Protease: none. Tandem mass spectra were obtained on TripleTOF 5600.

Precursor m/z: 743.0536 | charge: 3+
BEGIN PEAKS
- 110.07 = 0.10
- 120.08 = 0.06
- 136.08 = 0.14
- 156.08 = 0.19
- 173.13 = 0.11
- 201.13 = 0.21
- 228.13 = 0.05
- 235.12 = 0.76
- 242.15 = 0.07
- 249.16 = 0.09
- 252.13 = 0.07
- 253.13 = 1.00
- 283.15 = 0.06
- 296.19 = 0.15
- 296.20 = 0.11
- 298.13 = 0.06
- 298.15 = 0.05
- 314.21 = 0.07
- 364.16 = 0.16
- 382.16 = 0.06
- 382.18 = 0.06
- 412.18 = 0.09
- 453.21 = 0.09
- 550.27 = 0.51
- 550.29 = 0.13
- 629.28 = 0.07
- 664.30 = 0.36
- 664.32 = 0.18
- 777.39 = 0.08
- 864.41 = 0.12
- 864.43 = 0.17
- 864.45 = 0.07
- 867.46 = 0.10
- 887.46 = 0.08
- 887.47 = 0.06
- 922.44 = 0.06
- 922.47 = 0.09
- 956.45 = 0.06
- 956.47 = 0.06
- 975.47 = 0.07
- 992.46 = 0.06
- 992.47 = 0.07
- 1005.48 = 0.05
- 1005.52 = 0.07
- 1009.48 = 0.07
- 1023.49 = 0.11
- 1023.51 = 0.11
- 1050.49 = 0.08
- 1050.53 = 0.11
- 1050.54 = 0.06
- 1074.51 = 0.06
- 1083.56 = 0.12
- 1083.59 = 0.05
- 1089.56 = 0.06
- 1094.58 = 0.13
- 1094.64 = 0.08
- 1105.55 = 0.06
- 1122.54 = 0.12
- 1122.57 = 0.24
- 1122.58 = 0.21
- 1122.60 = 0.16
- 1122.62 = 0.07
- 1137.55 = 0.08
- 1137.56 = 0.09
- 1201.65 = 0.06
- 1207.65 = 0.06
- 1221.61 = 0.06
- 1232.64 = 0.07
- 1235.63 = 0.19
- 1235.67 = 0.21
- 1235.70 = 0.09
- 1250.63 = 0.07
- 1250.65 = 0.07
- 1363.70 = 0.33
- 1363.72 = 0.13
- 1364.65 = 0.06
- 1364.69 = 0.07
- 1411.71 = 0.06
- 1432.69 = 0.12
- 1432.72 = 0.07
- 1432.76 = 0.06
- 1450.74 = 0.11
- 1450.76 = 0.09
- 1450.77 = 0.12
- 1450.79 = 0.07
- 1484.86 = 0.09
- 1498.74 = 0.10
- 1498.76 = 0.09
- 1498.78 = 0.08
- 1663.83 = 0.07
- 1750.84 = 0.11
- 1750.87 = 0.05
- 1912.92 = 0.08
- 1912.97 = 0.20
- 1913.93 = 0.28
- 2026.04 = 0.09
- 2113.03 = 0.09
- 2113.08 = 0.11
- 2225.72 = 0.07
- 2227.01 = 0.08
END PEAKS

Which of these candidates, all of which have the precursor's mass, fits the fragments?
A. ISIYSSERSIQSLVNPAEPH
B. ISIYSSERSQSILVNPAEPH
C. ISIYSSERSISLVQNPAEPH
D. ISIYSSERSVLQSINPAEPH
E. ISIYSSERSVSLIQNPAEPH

D fits best. Ion matches (b and y): 11 for A, 11 for B, 11 for C, 19 for D and 13 for E.

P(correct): 0.99
Marked peaks:
* 156.08 = y1
* 253.13 = y2
* 382.18 = y3
* 453.21 = y4
* 550.27 = y5
* 664.30 = y6
* 777.39 = y7
* 864.41 = y8
* 992.47 = y9
* 1105.55 = y10
* 1663.83 = y15
* 1750.87 = y16
* 1913.93 = y17
* 201.13 = b2
* 1023.51 = b9
* 1122.58 = b10
* 1235.67 = b11
* 1363.72 = b12
* 1450.76 = b13
* 235.12 = y2-H2O
* 364.16 = y3-H2O
* 296.19 = b3-H2O
* 1005.48 = b9-H2O
* 1432.76 = b13-H2O
* 173.13 = a2
* 1094.58 = a10
* 412.18 = NPAE internal
* 110.07 = imm(H)